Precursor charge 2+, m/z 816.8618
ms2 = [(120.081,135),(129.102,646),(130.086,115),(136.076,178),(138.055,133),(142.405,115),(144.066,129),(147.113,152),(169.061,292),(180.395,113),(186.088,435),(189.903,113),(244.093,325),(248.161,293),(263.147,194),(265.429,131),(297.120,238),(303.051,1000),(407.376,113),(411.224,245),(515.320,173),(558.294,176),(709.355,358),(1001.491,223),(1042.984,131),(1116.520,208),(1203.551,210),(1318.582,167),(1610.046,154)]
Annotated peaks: 120.081 is immonium F, 129.102 is y(1)-H2O, 130.086 is y(1)-NH3, 136.076 is immonium Y, 147.113 is y(1), 169.061 is b(2)-H2O, 248.161 is y(2), 297.120 is b(3)-H2O, 411.224 is y(3), 558.294 is y(4), 1001.491 is y(8), 1116.520 is y(9), 1203.551 is y(10), 1318.582 is y(11)
Sequence: EGQDSDSDQLFYTK
Confidence in the match: 99%
Modified residues: none
Chemical formula: C69H101N17O29
Calculated mass: 1631.6951 Da
Error: +8.5 ppm
Share of listed intensity explained: 48%
Bond coverage: 8 of 13
From protein: Procollagen-lysine,2-oxoglutarate 5-dioxygenase 1 (PLOD1, Q02809)
Protein's organism: Homo sapiens
Observed mass: 1631.709 Da
Peptide ends: one end was not made by the enzyme
Stretches of unproven order: E1-Q3, S7-L10

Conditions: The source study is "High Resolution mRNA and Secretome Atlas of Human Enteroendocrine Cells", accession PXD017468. Organism: Homo sapiens. Conditions of this sample: material: organoid conditioned medium; treatment: forskolin; dose: 10 µM; time: 24 h secretion after 5 days differentiation; extract: 10 kDa filtrate, endogenous peptides. Digestion protease: trypsin. Acquisition details: instrument Q Exactive HF, fragmentation HCD.